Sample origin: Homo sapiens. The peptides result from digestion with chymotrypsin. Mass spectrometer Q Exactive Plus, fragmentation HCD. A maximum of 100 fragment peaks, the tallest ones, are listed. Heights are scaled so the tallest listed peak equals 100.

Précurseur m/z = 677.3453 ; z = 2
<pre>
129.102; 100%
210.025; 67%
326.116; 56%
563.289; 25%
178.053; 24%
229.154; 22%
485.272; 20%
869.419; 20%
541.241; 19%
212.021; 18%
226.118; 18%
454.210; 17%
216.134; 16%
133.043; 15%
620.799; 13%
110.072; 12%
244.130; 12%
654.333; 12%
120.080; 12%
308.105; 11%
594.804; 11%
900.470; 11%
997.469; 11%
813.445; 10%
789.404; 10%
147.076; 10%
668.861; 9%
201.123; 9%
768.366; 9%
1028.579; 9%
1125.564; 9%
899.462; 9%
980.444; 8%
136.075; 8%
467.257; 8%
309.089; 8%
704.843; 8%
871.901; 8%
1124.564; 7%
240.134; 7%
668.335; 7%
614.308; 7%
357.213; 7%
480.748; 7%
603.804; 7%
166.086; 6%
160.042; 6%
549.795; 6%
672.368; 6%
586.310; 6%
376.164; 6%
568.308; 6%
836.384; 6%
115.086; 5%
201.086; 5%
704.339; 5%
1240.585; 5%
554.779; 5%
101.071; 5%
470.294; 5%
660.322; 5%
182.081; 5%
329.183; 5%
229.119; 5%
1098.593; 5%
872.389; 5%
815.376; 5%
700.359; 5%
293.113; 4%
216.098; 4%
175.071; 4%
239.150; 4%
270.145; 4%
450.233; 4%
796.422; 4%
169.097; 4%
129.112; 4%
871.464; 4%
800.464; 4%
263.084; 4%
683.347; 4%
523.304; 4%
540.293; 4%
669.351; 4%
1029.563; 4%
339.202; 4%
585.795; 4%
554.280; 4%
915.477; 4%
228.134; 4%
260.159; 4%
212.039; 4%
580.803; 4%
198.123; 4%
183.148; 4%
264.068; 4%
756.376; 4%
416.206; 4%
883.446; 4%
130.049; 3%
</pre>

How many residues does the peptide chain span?
The peptide is 11 residues long.

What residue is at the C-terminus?
Phenylalanine, symbol F.

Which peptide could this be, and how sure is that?
IDKQTNLSKC(+57.02)F
Chance of being right: 0.99
Competing matches: -

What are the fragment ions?
101.071 -> immonium Q, 120.080 -> immonium F, 133.043 -> immonium C(cam), 166.086 -> y1, 201.123 -> a2, 229.119 -> b2, 308.105 -> y2-18, 326.116 -> y2, 329.183 -> int(TNL), 339.202 -> b3-18, 357.213 -> b3, 376.164 -> int(SKC(+57.02)), 454.210 -> y3, 467.257 -> b4-18, 485.272 -> b4, 541.241 -> y4, 554.280 -> y9-18^2+, 554.779 -> y9-17^2+, 563.289 -> y9^2+, 568.308 -> b5-18, 585.795 -> b10-18^2+, 586.310 -> b5, 594.804 -> b10^2+, 620.799 -> y10^2+, 654.333 -> y5, 668.335 -> precursor-18^2+, 672.368 -> a6, 683.347 -> b6-17, 700.359 -> b6, 768.366 -> y6, 796.422 -> b7-17, 813.445 -> b7, 869.419 -> y7, 883.446 -> b8-17, 900.470 -> b8, 980.444 -> y8-17, 997.469 -> y8, 1028.579 -> b9, 1125.564 -> y9, 1240.585 -> y10